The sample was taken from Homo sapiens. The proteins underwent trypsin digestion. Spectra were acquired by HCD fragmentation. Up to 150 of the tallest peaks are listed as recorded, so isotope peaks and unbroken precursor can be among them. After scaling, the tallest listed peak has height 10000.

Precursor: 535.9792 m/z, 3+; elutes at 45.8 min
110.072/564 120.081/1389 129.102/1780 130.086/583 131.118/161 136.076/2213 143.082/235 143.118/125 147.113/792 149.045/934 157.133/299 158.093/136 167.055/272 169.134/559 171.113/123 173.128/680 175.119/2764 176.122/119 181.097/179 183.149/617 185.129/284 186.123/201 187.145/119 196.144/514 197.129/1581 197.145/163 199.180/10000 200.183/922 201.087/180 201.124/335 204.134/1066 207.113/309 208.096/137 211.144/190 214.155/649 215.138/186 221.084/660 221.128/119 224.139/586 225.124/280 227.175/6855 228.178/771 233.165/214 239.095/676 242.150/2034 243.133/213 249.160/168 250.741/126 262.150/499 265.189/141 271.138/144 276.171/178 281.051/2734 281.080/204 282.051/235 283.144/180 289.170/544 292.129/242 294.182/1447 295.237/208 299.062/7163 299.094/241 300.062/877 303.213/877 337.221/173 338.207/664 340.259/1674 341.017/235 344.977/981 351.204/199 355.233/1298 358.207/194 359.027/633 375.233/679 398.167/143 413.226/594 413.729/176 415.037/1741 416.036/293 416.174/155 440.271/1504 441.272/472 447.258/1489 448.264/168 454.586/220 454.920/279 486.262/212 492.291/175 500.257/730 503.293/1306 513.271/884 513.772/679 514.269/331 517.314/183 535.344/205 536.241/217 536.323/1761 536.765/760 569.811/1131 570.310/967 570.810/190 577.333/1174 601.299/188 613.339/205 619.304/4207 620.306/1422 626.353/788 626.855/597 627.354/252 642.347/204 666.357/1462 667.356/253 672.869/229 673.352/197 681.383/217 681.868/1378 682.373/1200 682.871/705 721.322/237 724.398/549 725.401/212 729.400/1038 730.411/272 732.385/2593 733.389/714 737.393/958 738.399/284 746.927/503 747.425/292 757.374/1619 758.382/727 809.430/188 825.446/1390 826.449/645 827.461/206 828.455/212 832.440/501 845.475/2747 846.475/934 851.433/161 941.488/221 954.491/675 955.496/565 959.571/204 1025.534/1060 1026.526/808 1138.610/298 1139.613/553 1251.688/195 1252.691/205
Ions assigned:
175.119,y1
303.213,y2
440.271,y3
577.333,y4
289.170,y4²⁺
724.398,y5
825.446,y6
413.226,y6²⁺
954.491,y7
1025.534,y8
513.271,y8²⁺
1138.610,y9
569.811,y9²⁺
1251.688,y10
626.353,y10²⁺
746.927,y12²⁺
227.175,b2
355.233,b3
158.093,y1-NH3
681.383,y11-H2O²⁺
681.868,y11-NH3²⁺
337.221,b3-H2O
338.207,b3-NH3
199.180,a2
110.072,Imm-H
120.081,Imm-F
176.122,y1+i
200.183,a2+i
228.178,b2+i
413.729,y6²⁺+i
441.272,y3+i
513.772,y8²⁺+i
514.269,y8²⁺+2i
570.310,y9²⁺+i
570.810,y9²⁺+2i
626.855,y10²⁺+i
627.354,y10²⁺+2i
682.373,y11-NH3²⁺+i
682.871,y11-NH3²⁺+2i
725.401,y5+i
747.425,y12²⁺+i
826.449,y6+i
955.496,y7+i
1252.691,y10+i
Candidate: ILQLLAETFHHKR
Est. probability: 0.99
PTMs: none
Monoisotopic mass: 1604.9151 Da
Mass error: +0.4 ppm
Neutral mass: 1604.916 Da